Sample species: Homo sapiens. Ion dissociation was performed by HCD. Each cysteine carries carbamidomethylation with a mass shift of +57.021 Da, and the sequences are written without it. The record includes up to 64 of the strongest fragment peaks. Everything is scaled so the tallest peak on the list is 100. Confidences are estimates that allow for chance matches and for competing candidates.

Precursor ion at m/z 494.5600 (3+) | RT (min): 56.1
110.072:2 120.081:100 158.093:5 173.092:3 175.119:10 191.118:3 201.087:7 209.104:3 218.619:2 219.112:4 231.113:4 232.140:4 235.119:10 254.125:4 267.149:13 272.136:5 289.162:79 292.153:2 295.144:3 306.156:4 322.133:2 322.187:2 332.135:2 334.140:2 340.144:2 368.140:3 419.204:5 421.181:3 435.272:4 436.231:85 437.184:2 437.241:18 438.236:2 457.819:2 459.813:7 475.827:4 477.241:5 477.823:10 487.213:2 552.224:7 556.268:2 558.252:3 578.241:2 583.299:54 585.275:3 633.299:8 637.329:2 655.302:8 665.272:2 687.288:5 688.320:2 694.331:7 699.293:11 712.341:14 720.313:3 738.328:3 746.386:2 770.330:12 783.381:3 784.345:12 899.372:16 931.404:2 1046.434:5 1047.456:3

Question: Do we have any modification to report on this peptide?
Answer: Modifications to report: none.

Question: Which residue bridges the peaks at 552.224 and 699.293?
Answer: The gap is 147.069, which matches phenylalanine (F), residue mass 147.068.

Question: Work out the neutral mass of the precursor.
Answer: 1480.658 Da, obtained as 3 × (m/z − 1.00728).

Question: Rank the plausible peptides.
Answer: DPHAMFAEFFGGR - 99%

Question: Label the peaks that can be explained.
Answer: H immonium (110.072) | F immonium (120.081) | y1-NH3 (158.093) | AE-CO internal (173.092) | y1 (175.119) | FA-CO internal (191.118) | AE internal (201.087) | HA internal (209.104) | y4²⁺ (218.619) | FA internal (219.112) | y2 (232.140) | PH internal (235.119) | FF-CO internal (267.149) | y3-NH3 (272.136) | y3 (289.162) | y5²⁺ (292.153) | FF internal (295.144) | PHA internal (306.156) | b3-H2O (332.135) | HAM internal (340.144) | y4-NH3 (419.204) | b4 (421.181) | y4 (436.231) | HAMF internal (487.213) | b5 (552.224) | y10-NH3²⁺ (558.252) | y5 (583.299) | PHAMFA internal (655.302) | y6-H2O (694.331) | b6 (699.293) | y6 (712.341) | b7 (770.330) | y7 (783.381) | b8 (899.372) | b9 (1046.434)

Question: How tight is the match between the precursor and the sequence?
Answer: The computed m/z is 494.5592; the error is therefore +1.6 ppm.

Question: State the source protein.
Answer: DnaJ homolog subfamily B member 1 (DNAJB1, P25685), residues 97 to 109.